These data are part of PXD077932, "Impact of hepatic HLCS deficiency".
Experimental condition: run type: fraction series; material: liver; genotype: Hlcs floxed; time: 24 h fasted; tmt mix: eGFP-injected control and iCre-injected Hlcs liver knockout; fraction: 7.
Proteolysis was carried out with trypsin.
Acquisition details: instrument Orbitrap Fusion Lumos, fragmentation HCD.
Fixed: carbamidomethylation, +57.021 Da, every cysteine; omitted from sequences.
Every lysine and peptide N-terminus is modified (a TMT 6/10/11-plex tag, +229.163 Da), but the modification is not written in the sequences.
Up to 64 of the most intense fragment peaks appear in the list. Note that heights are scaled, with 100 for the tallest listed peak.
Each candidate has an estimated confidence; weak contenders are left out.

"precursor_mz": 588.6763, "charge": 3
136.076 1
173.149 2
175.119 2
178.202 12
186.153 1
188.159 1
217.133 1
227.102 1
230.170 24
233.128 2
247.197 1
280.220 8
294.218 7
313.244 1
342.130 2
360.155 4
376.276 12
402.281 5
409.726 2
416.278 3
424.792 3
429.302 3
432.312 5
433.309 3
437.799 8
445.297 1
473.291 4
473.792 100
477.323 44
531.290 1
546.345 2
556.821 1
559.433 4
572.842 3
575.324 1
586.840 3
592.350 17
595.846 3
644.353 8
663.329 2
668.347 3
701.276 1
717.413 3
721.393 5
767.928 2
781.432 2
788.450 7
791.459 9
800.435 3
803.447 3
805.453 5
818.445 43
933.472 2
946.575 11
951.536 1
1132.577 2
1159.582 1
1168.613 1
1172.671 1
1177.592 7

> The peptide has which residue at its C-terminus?
Lysine [K].

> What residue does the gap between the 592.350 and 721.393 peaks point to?
The peaks are 129.043 apart, matching glutamate (E) with residue mass 129.043.

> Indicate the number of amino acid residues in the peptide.
It contains 9 residues.

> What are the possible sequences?
KPFDPEN(deam)TK (secure, 99%)

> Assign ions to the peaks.
227.102 [int(PE)] | 230.170 [tag ion] | 294.218 [b(1)(2+)] | 342.130 [int(DPE)] | 360.155 [int(PFD)] | 376.276 [y(1)] | 409.726 [y(5)(2+)] | 416.278 [b(3)(2+)] | 473.792 [b(4)(2+)] | 477.323 [y(2)] | 559.433 [a(1)] | 575.324 [y(3)-NH3] | 586.840 [b(6)(2+)] | 592.350 [y(3)] | 644.353 [b(7)(2+)] | 701.276 [int(PFDPEN(deam))] | 721.393 [y(4)] | 800.435 [y(5)-H2O] | 818.445 [y(5)] | 933.472 [y(6)] | 946.575 [b(4)] | 1159.582 [y(8)-H2O] | 1172.671 [b(6)] | 1177.592 [y(8)]

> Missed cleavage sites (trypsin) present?
Count: 0.

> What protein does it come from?
Alpha-1-antitrypsin 1-5 (Serpina1e, Q00898), residues 214 to 222.

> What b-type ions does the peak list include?
b1, b3, b4, b6 and b7.